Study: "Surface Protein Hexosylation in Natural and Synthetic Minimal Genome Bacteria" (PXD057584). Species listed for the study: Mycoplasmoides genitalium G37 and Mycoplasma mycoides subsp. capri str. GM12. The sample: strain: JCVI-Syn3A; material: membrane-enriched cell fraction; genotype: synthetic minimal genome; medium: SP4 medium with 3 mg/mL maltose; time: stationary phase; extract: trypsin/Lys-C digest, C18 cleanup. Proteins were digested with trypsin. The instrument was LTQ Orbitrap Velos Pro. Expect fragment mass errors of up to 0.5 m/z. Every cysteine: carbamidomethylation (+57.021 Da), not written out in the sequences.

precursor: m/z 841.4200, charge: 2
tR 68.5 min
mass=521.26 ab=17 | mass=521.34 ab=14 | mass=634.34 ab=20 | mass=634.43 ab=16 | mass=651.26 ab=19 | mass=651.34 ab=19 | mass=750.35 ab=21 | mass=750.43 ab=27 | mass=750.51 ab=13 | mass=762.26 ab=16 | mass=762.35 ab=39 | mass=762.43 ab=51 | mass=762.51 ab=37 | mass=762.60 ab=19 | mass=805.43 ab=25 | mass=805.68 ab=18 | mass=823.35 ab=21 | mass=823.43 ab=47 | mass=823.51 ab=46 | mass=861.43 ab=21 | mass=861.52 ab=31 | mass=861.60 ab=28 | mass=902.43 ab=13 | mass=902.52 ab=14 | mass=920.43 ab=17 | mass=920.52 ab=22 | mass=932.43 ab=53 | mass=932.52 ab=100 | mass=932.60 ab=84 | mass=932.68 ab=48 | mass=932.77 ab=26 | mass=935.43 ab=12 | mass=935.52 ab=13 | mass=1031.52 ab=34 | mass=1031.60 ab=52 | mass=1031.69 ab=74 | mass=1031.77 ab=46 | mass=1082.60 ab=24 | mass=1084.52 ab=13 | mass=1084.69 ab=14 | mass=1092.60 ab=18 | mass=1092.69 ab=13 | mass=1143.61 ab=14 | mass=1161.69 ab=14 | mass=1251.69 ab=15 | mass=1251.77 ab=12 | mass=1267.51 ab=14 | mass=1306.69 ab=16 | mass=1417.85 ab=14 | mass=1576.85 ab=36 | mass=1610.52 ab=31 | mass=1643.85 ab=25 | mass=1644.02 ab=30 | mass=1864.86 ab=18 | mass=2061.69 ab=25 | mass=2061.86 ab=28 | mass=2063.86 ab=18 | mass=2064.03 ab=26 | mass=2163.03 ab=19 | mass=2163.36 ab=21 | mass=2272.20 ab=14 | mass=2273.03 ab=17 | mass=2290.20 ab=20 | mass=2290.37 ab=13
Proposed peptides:
  IDSDGYVAVQLGTTDK | probable
PTMs: none
Molecular formula: C72H116N18O28
Theoretical neutral mass: 1680.8206 Da
Precursor error: +2.9 ppm
Share of listed intensity explained: 25%
Backbone bonds with an ion: 7 of 15
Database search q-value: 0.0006
From protein: Large ribosomal subunit protein uL3 (rplC, Q6MSM6)
Location: 40-55
Assigned peaks: y5 (521.26), y6 (634.34), b6 (651.26), b7 (750.43), y7 (762.43), y8 (861.52), b9-H2O (902.52), b9 (920.52), y9 (932.52), y10 (1031.69), b11-H2O (1143.61), b11 (1161.69), y12 (1251.69)